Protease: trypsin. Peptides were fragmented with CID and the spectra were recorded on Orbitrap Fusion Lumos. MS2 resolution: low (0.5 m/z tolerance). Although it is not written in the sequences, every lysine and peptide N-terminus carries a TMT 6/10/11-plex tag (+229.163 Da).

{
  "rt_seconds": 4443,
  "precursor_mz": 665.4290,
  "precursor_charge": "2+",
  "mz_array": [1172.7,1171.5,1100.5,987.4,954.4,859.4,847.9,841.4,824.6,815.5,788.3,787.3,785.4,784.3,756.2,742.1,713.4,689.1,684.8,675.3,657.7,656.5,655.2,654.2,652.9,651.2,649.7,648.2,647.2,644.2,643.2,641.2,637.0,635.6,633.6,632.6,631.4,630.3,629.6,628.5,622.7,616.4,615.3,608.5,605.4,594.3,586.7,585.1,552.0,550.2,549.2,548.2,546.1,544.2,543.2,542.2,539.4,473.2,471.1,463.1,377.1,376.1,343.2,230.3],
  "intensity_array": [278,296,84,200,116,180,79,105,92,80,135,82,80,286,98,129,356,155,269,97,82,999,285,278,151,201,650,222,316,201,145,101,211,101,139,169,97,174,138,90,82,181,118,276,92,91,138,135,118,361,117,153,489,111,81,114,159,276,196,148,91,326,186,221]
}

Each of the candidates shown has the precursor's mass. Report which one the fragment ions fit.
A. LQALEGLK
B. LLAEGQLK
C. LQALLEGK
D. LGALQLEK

LQALEGLK, labeled A.

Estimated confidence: 0.99
Peak labels: 376.1 is y1, 546.1 is y3, 675.3 is y4, 788.3 is y5, 859.4 is y6, 987.4 is y7, 343.2 is b1, 471.1 is b2, 542.2 is b3, 655.2 is b4, 784.3 is b5, 841.4 is b6, 954.4 is b7, 656.5 is precursor-H2O 2+, 377.1 is y1 isotope, 785.4 is b5 isotope